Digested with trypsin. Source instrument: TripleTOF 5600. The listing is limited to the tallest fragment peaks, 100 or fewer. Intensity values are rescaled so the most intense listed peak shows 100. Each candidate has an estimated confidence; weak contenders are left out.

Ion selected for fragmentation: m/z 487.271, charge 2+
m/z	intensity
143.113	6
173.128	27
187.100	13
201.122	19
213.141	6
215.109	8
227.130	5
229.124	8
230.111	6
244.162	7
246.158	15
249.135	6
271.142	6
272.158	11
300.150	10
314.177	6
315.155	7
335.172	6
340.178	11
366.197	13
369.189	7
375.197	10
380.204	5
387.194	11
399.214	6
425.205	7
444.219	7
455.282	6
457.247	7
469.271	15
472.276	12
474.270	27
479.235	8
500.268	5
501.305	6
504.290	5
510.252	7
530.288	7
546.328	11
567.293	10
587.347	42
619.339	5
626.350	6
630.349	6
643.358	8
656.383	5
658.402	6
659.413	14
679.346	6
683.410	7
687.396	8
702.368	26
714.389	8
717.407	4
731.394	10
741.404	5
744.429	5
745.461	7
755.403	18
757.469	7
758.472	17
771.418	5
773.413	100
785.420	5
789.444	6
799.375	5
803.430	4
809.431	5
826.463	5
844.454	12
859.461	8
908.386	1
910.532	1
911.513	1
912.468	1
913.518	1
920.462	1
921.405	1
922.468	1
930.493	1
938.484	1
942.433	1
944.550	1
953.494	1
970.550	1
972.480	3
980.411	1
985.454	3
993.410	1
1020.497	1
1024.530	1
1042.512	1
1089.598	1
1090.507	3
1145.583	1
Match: SLADLVEAR (confident, 99%)
Modified residues: none
Theoretical neutral mass: 972.5240 Da
Explained intensity: 43%
Bond coverage: 6 of 8
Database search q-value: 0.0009
Fragment assignments:
173.128 a2
201.122 b2
229.124 y4-NH3++
244.162 a3
246.158 y2
272.158 b3
375.197 y3
457.247 y4-NH3
472.276 a5
474.270 y4
500.268 b5
587.347 y5
702.368 y6
755.403 y7-H2O
773.413 y7